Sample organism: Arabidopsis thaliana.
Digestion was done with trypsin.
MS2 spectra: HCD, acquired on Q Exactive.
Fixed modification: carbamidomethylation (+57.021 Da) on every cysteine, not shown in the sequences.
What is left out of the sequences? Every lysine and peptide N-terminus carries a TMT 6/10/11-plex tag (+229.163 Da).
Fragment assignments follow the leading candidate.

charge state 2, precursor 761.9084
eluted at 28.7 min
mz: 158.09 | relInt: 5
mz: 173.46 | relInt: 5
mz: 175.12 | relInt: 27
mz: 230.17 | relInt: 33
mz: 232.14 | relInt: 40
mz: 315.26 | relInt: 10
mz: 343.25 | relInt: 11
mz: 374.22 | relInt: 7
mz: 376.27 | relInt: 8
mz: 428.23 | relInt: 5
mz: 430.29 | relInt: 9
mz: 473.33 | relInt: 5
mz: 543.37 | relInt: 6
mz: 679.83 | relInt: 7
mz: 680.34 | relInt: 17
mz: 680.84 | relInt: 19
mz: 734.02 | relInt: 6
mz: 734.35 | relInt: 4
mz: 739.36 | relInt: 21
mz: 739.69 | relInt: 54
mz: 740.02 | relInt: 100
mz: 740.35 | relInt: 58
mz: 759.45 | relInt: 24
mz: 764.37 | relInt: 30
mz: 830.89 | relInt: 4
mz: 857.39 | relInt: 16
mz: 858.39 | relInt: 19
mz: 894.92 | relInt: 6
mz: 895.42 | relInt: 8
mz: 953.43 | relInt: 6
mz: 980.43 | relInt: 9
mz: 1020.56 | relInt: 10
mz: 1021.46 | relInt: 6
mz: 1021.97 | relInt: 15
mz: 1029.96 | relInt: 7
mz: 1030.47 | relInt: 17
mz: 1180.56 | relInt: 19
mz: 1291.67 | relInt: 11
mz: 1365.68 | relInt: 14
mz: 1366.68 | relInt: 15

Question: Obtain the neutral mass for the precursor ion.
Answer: 1521.802 Da = 2 × (m/z − 1.00728).

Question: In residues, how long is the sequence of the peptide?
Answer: Its length is 13 residues.

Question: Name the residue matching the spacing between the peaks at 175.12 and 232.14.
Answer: Here the gap is 57.02, a match for glycine (G) with its residue mass of 57.02.

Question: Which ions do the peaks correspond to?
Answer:
y1-NH3 158.09
y1 175.12
tag ion 230.17
y2 232.14
a1 315.26
b1 343.25
b2 430.29
b3 543.37
b5 759.45
y8 764.37
y10 980.43
b8 1020.56
y12 1180.56
b11 1291.67

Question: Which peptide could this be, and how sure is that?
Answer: ISITDFGGVGDGR, probability 99%

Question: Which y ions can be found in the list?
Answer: y1, y2, y8, y10 and y12.

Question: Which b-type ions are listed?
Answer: b1, b2, b3, b5, b8 and b11.

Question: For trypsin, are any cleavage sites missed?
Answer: Zero.

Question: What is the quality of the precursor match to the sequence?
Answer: Using the theoretical m/z of 761.9068, one obtains an error of +2.1 ppm.